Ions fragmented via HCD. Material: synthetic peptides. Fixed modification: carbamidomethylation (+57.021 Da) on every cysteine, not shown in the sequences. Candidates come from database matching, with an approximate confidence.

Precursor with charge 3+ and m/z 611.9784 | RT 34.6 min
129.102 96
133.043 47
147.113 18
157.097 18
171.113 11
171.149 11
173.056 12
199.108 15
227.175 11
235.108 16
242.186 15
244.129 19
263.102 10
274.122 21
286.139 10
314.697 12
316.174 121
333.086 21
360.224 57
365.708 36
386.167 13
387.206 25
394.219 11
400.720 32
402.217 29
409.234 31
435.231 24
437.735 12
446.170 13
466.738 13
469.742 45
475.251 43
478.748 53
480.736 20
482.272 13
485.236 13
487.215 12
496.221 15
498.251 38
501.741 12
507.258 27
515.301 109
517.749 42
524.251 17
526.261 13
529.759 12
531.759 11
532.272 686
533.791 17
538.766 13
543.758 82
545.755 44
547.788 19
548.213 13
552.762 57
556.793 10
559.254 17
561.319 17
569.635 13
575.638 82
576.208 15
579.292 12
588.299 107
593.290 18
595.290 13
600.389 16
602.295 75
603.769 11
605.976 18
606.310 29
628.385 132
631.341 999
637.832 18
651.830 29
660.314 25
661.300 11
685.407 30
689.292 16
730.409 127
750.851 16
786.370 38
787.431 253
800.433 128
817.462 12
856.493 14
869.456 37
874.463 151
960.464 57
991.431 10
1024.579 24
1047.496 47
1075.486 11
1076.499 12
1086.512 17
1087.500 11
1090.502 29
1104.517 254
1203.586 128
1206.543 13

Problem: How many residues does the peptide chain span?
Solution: Number of residues: 18.

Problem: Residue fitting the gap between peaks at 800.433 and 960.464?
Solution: With a residue mass of 160.031, cysteine (C) with carbamidomethylation matches the gap of 160.031.

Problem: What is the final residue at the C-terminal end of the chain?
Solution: Lysine, i.e. K.

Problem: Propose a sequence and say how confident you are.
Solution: KICILGDCSGVVGDGGVK, 0.99

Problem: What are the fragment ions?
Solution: 631.341 y7; 532.272 y6; 1104.517 b10; 787.431 y9; 874.463 y10; 628.385 b5; 1203.586 b11; 800.433 b7; 730.409 y8; 316.174 y7++; 515.301 b4; 129.102 y1-H2O; 543.758 b10-H2O++; 602.295 b11++; 552.762 b10++; 960.464 b8; 360.224 y4; 1047.496 b9; 133.043 imm(C(cam)); 475.251 y5; 517.749 y11++; 786.370 b16-NH3++; 365.708 y8++; 400.720 b7++; 685.407 b6; 402.217 b3; 606.310 parent-H2O+++ isotope; 651.830 b12++; 660.314 y14++; 387.206 int(ICI); 274.122 int(IC); 333.086 int(GDC); 480.736 b8++; 244.129 int(SGV); 147.113 y1; 593.290 b11-H2O++; 605.976 parent-H2O+++; 157.097 int(GV); 1086.512 b10-H2O; 524.251 b9++; 600.389 a5; 242.186 b2; 446.170 int(LGDC); 1206.543 y13; 437.735 y10++; 314.697 b5++; 173.056 int(GD); 603.769 y13++; 227.175 int(IL); 171.113 int(LG); 394.219 y9++; 1087.500 b10-NH3; 286.139 int(LGD)

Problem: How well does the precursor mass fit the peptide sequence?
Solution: The expected m/z is 611.9781, making the error +0.5 ppm.

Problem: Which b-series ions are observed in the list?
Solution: b2, b3, b4, b5, b6, b7, b8, b9, b10, b11 and b12.